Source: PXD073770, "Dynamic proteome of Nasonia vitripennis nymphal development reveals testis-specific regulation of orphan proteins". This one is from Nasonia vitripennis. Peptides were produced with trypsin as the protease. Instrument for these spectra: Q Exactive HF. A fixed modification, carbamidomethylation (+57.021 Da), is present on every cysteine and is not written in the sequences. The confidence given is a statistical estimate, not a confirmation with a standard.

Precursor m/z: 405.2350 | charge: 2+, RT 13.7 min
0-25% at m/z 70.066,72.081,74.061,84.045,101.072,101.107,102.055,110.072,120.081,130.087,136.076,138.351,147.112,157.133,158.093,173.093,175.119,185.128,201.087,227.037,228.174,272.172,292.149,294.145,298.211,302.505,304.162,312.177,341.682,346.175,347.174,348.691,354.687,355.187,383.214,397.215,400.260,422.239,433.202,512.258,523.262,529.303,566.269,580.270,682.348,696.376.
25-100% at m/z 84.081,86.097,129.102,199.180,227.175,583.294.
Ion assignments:
86.097: imm. L/I
199.180: a2+
583.294: y5+
227.175: b2+
383.214: y3+
175.119: y1+
512.258: y4+
292.149: y5++
348.691: y6++
110.072: imm. H
696.376: y6+
185.128: LA internal
312.177: y2+
84.045: imm. E-H2O
157.133: LA-CO internal
566.269: y5-NH3+
298.211: b3+
102.055: imm. E
158.093: y1-NH3+
201.087: AE internal
173.093: AE-CO internal
Best candidate: LLAEAHR
How sure: very strong, 99%
Molecular formula: C35H60N12O10 | Monoisotopic mass: 808.4555 Da | Taxon: Nasonia vitripennis | Measured neutral mass: 808.455 Da